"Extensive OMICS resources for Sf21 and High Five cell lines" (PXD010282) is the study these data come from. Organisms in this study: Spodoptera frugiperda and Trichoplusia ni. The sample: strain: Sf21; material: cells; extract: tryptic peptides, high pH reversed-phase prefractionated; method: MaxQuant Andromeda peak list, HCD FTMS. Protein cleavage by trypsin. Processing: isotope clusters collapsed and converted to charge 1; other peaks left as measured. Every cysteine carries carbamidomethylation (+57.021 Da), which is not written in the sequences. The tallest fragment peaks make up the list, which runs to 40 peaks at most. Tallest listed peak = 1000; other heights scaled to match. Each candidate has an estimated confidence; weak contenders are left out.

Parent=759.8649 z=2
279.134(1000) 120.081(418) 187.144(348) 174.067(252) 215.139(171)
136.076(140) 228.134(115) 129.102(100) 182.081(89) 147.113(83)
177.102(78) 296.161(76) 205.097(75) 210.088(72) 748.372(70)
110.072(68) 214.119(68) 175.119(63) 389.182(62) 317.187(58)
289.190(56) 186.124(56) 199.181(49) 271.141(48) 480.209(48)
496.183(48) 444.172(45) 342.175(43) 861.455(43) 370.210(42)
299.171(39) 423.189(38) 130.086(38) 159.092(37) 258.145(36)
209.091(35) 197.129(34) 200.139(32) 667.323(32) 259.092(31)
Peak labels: immonium Y at 136.076 | immonium W at 159.092 | y(1) at 182.081 | a(2) at 200.139 | b(2) at 228.134 | int GVN at 271.141 | y(2) at 279.134 | b(3) at 299.171 | int NVQ at 342.175 | int GVNV at 370.210 | y(3)-H2O at 389.182 | int NAEE at 444.172
Proposed peptide: LNAEEWGVNVQPY
Match confidence: 0.55
Neutral mass: 1517.715 Da